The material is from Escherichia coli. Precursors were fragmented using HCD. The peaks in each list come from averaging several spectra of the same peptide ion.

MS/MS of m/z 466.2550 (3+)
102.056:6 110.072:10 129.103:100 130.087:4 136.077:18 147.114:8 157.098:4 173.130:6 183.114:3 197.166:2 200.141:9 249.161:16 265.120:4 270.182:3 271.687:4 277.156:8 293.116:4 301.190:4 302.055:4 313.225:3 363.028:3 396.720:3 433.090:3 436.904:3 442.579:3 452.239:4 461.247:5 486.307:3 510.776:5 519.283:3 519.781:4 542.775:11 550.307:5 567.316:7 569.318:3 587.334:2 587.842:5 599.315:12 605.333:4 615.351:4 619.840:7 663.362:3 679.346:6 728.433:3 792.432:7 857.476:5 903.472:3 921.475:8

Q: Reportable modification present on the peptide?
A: Yes. Modification entry: oxidation on M8.

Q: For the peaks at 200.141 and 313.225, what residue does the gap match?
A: Observed difference: 113.084. Matching residue: leucine or isoleucine (L/I). Residue mass: 113.084.

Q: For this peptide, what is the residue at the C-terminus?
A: K (lysine).

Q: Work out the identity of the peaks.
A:
ion	m/z
y1 +K	147.11
y4 +M(+15.99)QK	550.31
y5 +E	679.35
y6 +L	792.43
y6(2+)	396.72
y7 +E	921.48
y7(2+)	461.25
y8(2+) +Y	542.78
y9(2+) +L	599.32
y10(2+) +K	663.36
y10(3+)	442.58
b2 +AK	200.14
b3 +L	313.23
b5 +YE	605.33
y1-18	129.10
y1-17	130.09
y4-64	486.31
y5-64	615.35
y6-64	728.43
y7-64	857.48
y7-18	903.47
y7-18(2+)	452.24
y8-64(2+)	510.78
y9-64(2+)	567.32
b2-17	183.11
LYEL internal	519.28
E immonium	102.06
Y immonium	136.08

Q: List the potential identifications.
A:
  AKLYELEM(+15.99)QKK, very strong, 99%